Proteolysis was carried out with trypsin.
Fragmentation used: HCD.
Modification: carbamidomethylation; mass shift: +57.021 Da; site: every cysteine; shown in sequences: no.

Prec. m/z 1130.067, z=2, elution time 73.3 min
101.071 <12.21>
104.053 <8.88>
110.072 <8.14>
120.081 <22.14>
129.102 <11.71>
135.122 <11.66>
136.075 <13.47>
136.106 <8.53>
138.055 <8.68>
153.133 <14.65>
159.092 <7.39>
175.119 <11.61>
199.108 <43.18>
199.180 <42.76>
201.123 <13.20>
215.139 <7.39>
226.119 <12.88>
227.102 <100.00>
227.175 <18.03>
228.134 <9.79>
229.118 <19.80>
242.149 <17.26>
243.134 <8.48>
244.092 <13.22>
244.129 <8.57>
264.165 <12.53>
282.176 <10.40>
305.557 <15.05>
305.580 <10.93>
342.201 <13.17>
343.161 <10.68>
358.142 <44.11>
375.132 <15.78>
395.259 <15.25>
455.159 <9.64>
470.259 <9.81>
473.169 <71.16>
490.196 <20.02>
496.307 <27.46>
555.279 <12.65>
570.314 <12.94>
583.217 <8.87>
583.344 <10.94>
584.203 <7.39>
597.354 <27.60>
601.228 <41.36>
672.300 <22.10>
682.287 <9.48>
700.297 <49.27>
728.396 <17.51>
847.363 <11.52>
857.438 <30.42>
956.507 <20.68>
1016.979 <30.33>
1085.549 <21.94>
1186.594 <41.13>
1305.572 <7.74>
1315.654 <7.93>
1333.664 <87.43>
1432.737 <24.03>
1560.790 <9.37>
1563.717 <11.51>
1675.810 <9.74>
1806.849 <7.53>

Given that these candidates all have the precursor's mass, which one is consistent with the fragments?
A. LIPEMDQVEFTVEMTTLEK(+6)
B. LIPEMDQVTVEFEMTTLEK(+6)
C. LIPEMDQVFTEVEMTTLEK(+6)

Answer: C
The b and y ions that match come to 15 for A, 14 for B and 17 for C.

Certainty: confident
Peaks accounted for: 101.071: Imm-Q | 104.053: Imm-M | 120.081: Imm-F | 135.122: y1-H2O | 136.106: y1-NH3 | 153.133: y1 | 199.108: internal PE-CO | 199.180: a2 | 201.123: internal EV-CO | 215.139: internal TL | 227.102: internal PE | 227.175: b2 | 228.134: internal QV | 229.118: internal EV | 243.134: internal LE | 244.092: internal DQ | 264.165: y2-H2O | 282.176: y2 | 343.161: internal DQV | 358.142: internal PEM | 375.132: internal MDQ | 395.259: y3 | 473.169: internal PEMD | 496.307: y4 | 597.354: y5 | 601.228: internal PEMDQ | 700.297: internal PEMDQV | 728.396: y6 | 857.438: y7 | 956.507: y8 | 1016.979: y17++ | 1085.549: y9 | 1186.594: y10 | 1315.654: y11-H2O | 1333.664: y11 | 1432.737: y12 | 1560.790: y13 | 1675.810: y14 | 1806.849: y15